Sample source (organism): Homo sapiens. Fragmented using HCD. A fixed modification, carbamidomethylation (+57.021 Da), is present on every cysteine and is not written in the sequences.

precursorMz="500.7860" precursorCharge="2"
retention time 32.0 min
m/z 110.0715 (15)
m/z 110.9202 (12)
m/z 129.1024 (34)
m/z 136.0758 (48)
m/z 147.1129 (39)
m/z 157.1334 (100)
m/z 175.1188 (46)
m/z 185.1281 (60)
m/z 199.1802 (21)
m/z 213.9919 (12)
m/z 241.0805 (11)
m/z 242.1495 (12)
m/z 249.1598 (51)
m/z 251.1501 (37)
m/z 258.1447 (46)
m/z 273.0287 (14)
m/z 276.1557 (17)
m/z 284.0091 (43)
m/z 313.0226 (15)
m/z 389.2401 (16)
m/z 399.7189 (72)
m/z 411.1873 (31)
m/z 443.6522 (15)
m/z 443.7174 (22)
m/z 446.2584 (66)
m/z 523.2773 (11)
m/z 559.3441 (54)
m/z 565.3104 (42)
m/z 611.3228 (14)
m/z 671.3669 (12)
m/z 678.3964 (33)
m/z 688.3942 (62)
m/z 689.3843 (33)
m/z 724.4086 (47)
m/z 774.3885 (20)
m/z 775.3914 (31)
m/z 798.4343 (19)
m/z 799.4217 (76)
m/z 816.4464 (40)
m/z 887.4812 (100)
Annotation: y1 +K 147.1129, y2 +E 276.1557, y3 +L 389.2401, y4 +G 446.2584, y5 +L 559.3441, y6 +Q(+0.98) 688.3942, y7 +Q 816.4464, y8 +A 887.4812, b2 +IA 185.1281, y1-H2O 129.1024, y2-H2O 258.1447, y6-NH3 671.3669, y7-H2O 798.4343, y7-NH3 799.4217, y7-H2O²⁺ 399.7189, a2 157.1334
Top hit: IAQQ(+0.98)LGLEK [0.95]
Error: -2.6 ppm; Order taken from the database: none